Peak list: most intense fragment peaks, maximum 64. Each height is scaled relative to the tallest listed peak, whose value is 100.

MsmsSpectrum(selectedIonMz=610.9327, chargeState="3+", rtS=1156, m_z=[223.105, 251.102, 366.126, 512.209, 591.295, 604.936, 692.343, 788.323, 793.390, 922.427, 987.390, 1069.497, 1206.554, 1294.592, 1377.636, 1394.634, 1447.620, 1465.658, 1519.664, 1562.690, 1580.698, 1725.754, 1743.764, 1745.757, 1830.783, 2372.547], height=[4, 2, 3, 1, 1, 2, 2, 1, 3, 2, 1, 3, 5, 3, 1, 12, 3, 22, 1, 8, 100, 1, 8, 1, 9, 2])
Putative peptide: SYDATSHFETTTDDIK 0.99
Error: -10.5 ppm | Bond coverage: 10 of 15 | From protein: Rab GDP dissociation inhibitor (PDIGIT_LOCUS10676, A0A9W4XN06) | Location: 425-440 | Measured neutral mass: 1829.776 Da | Residues the ladder does not order: T5-S6, T12-K16
Peak annotations: a2 = 223.105; b2 = 251.102; b3 = 366.126; y5 = 591.295; p-H2O+++ = 604.936; y6 = 692.343; y7 = 793.390; y8 = 922.427; y9 = 1069.497; y10 = 1206.554; y12 = 1394.634; y13 = 1465.658; y14-H2O = 1562.690; y14 = 1580.698; y15-H2O = 1725.754; y15 = 1743.764; p = 1830.783

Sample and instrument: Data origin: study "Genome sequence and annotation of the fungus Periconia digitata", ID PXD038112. The sample material stems from Periconia digitata. The sample: strain: Y3 (CNCM I-4278); material: mycelium. Proteins were cut into peptides with trypsin. Instrument | timsTOF Pro.